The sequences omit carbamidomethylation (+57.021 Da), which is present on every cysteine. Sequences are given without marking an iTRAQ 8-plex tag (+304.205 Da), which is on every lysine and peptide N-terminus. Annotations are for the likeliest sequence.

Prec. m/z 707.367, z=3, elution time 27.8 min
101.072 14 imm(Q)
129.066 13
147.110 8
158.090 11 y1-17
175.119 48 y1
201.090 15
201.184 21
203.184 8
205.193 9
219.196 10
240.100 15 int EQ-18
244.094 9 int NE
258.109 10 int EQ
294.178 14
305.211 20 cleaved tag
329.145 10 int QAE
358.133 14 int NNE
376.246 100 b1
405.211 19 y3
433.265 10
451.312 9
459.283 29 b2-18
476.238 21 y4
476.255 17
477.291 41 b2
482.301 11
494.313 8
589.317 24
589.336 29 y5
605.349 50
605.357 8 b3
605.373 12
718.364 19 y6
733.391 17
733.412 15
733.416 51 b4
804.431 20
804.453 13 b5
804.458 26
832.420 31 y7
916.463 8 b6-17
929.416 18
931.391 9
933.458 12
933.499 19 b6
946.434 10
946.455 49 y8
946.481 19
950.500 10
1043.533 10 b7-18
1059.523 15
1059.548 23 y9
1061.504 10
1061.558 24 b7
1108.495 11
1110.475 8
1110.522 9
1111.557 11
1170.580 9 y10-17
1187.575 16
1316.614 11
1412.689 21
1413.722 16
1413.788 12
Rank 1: ATQQAEQLNNELATER (0.99)
Calculated monoisotopic mass: 2119.0812 Da | Intensity explained: 55% | Cleavages seen: 14 of 15 | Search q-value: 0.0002 | From protein: Myosin heavy chain 11 (MYH11, A0ABI7XLU1) | Protein positions: 1769-1784 | Taxon: Felis catus | Residues the ladder does not order: T14-E15

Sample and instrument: The sample was sourced from Felis catus. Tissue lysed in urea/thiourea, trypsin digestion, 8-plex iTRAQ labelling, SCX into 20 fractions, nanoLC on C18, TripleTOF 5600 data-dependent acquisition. Conditions of this sample: time: 7 days post-infection. Protease: trypsin. MS instrument: TripleTOF 5600.